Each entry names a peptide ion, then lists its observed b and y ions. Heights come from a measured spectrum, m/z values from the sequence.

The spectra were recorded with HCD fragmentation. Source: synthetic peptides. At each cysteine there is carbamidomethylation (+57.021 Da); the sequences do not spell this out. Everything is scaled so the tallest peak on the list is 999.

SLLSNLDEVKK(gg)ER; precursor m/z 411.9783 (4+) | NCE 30
```text
    175.119 130 [y1]
    201.123 619 [b2]
    304.162 130 [y2]
    314.207 170 [b3]
    337.701 160 [y4 2+]
    377.544 10 [y8 3+]
    387.235 320 [y5 2+]
    401.239 60 [b4]
    451.756 220 [y6 2+]
    482.263 10 [y11 3+]
    509.270 999 [y7 2+]
    515.282 60 [b5]
    546.299 410 [y3]
    565.812 250 [y8 2+]
    622.833 200 [y9 2+]
    666.349 519 [y10 2+]
    674.394 420 [y4]
    722.891 20 [y11 2+]
    773.463 160 [y5]
    902.505 70 [y6]
    1017.532 100 [y7]
    1130.616 20 [y8]
```

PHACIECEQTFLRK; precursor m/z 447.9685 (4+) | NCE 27
```text
    147.113 110 [y1]
    233.597 100 [b4 2+]
    235.119 280 [b2]
    282.187 20 [y4 2+]
    290.139 20 [b5 2+]
    303.214 110 [y2]
    306.156 120 [b3]
    332.711 30 [y5 2+]
    354.660 40 [b6 2+]
    361.187 30 [y8 3+]
    396.740 50 [y6 2+]
    416.298 130 [y3]
    441.896 40 [y10 3+]
    461.261 150 [y7 2+]
    466.187 959 [b4]
    495.239 10 [y11 3+]
    541.277 999 [y8 2+]
    563.366 190 [y4]
    579.271 310 [b5]
    605.798 509 [y9 2+]
    662.340 80 [y10 2+]
    664.414 280 [y5]
    708.313 60 [b6]
    742.355 20 [y11 2+]
    792.473 200 [y6]
    921.515 70 [y7]
```

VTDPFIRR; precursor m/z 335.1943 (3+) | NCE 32
```text
    175.119 110 [y1]
    201.123 10 [b2]
    296.190 20 [y4 2+]
    331.220 10 [y2]
    344.716 999 [y5 2+]
    402.230 20 [y6 2+]
    444.304 30 [y3]
    452.754 60 [y7 2+]
    591.373 40 [y4]
    688.425 20 [y5]
```

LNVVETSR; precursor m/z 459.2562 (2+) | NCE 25
```text
    175.119 50 [y1]
    228.134 979 [b2]
    262.151 20 [y2]
    296.158 20 [y5 2+]
    327.203 300 [b3]
    345.693 30 [y6 2+]
    363.199 130 [y3]
    402.714 20 [y7 2+]
    426.271 30 [b4]
    492.241 779 [y4]
    591.310 999 [y5]
    690.378 789 [y6]
    804.421 230 [y7]
```